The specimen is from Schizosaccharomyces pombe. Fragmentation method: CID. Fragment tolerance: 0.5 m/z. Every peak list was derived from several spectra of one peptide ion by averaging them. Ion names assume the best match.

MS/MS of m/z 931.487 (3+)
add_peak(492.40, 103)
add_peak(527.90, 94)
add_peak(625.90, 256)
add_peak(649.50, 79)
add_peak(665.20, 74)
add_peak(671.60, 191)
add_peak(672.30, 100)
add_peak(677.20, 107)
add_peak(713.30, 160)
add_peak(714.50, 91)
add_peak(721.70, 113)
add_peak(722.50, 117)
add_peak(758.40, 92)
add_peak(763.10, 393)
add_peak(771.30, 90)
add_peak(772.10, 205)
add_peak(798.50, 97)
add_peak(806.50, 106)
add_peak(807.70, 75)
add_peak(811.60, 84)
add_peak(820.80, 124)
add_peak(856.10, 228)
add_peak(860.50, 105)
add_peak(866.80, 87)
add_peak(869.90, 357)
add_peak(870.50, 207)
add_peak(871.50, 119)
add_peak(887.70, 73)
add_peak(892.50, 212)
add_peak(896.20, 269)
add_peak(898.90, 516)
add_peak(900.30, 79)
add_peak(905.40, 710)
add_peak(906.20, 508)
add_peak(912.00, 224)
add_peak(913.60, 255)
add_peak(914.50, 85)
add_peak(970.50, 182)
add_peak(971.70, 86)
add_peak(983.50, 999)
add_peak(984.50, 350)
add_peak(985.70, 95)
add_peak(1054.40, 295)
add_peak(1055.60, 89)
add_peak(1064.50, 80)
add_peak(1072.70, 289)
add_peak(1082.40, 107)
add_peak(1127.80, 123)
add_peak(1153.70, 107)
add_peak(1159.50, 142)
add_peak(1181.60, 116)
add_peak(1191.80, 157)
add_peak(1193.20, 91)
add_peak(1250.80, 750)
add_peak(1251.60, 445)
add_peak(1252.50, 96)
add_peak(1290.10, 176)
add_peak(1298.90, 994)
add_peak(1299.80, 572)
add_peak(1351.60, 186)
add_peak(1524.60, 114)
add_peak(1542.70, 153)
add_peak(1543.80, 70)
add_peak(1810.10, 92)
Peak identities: y10 = 983.50; y25^2 = 1298.90; b17^2 = 905.40; y26^3 = 898.90; b14-H2O^2 = 763.10; b16^2 = 869.90; y10 iso1 = 984.50; y11 = 1054.40; y21^2 = 1072.70; y13^2 = 625.90; y18^2 = 912.00; b14^2 = 772.10; y7 = 671.60; y14 = 1351.60; b9 = 970.50; y23-H2O^2 = 1191.80; b14 = 1542.70; b22^2 = 1159.50; b15^2 = 820.80; y22-H2O^2 = 1127.80; b11 = 1181.60; b13^2 = 721.70; y12 = 1153.70; y16^2 = 806.50; y10^2 = 492.40; y11^2 = 527.90; b17 = 1810.10; y8 = 758.40; y11 iso1 = 1055.60; b15-H2O^2 = 811.60; b6 = 649.50; b14 iso1 = 1543.80
Interpretation: VPPVQQPSHPNPYTPVAPQSPVAAASR
Estimated confidence: 0.90
Other candidates: n/a
Modifications: none
Chemical formula: C125H194N36O37
Theoretical neutral mass: 2791.4406 Da
Intensity explained: 58%
Bonds covered: 13 of 26
Order not shown by the fragments: P3-Q6, P7-H9, P10-N11, P12-Y13, P18-Q19, P21-V22, A23-R27